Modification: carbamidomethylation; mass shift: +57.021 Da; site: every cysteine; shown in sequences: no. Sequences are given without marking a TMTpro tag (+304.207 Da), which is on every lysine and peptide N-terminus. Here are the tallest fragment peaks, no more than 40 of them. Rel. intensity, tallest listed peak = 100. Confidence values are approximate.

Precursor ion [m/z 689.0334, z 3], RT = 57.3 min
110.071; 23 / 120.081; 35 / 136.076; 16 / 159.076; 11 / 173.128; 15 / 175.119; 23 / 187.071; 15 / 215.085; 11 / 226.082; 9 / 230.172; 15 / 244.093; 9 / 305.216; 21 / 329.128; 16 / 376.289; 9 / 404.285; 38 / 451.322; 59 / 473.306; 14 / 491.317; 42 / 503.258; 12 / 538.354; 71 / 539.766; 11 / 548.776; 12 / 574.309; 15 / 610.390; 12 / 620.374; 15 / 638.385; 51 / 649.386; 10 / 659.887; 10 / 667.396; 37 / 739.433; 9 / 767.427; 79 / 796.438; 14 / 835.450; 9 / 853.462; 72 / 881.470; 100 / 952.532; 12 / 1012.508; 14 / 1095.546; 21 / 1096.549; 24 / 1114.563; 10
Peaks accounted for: 120.08 (Imm-F) | 159.08 (internal GE-CO) | 187.07 (internal GE) | 226.08 (internal EN-H2O) | 244.09 (internal EN) | 305.22 (tag ion) | 376.29 (a1) | 404.29 (b1) | 451.32 (y1) | 473.31 (b2-H2O) | 491.32 (b2) | 538.35 (y2) | 610.39 (a3) | 620.37 (b3-H2O) | 638.39 (b3) | 649.39 (y3-H2O) | 667.40 (y3) | 739.43 (a4) | 767.43 (b4) | 796.44 (y4) | 835.45 (y5-H2O) | 853.46 (y5) | 881.47 (b5) | 952.53 (y6) | 1012.51 (b6) | 1095.55 (b7-H2O) | 1096.55 (b7-H2O isotope)
Leading candidate: VSFENMTVGEESK, probability 0.99
PTMs: only the fixed ones | Mass error: +4.3 ppm | Matched intensity: 81% | Bonds covered: 12 of 12 | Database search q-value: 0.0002 | Protein: A-kinase anchor protein 9 (AKAP9, Q99996) | Protein positions: 1054-1066 | Taxon: Homo sapiens | Order not fixed by the main ion series: none

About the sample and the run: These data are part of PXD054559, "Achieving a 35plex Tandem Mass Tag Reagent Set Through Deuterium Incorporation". Species: Homo sapiens. Sample conditions: material: cells. The proteins were cleaved with trypsin. Precursor fragmentation: HCD.